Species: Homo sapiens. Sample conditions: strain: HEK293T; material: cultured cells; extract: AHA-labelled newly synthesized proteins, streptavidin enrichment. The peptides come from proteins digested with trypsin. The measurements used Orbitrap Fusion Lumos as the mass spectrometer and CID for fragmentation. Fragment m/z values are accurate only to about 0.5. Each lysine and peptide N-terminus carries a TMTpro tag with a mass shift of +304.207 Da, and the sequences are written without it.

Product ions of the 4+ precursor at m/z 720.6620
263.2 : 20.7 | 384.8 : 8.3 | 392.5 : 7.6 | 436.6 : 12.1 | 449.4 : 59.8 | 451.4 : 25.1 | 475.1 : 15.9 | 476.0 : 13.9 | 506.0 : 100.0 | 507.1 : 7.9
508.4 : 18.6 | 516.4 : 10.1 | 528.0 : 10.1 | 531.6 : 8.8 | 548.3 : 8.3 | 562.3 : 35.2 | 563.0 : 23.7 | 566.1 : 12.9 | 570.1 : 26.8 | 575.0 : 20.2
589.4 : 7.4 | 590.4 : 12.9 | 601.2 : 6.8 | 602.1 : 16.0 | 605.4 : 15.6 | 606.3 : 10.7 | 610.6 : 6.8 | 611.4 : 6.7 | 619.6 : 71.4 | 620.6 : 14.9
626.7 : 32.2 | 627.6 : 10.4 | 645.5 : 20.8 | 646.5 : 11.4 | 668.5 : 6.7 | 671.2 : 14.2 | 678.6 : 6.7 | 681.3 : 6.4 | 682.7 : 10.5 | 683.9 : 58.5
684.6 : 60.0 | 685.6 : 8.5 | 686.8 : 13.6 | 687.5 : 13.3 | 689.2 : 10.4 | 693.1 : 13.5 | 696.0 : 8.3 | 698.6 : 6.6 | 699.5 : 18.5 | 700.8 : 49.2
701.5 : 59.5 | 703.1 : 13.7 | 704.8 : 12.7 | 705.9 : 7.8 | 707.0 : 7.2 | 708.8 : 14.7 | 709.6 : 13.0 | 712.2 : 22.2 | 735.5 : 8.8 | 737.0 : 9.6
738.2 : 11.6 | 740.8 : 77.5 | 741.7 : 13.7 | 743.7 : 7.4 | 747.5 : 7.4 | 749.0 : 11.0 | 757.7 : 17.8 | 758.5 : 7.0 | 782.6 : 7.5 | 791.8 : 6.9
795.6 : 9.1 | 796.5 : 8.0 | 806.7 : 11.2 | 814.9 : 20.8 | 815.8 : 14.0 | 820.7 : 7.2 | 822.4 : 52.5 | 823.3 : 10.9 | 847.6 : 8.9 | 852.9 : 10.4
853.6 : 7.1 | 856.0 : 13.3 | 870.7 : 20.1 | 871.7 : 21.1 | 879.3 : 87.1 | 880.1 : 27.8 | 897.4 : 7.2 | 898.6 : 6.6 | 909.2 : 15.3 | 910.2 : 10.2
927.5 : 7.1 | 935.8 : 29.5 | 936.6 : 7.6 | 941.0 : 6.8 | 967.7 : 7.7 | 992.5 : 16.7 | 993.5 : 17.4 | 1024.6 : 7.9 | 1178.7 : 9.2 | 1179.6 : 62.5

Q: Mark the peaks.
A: y1 at 451.4, y2 at 508.4, y3 at 645.5, y9^2 at 626.7, y10^2 at 683.9, y11^2 at 740.8, y12^2 at 822.4, y13^2 at 879.3, y14^2 at 935.8, b2 at 605.4, b3^2 at 384.8, b4 at 897.4, b4^2 at 449.4, b5^2 at 506.0, b6^2 at 562.3, b7^2 at 619.6, b8^2 at 700.8, b9^2 at 757.7, b10^2 at 814.9, b11^2 at 871.7, y7-NH3 at 1024.6, b5-H2O or y15^2 at 992.5, y3+i at 646.5

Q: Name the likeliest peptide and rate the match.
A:
- YHYELLNYIDLPVLAIHGK - secure

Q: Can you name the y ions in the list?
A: y1, y2, y3, y9, y10, y11, y12, y13 and y14.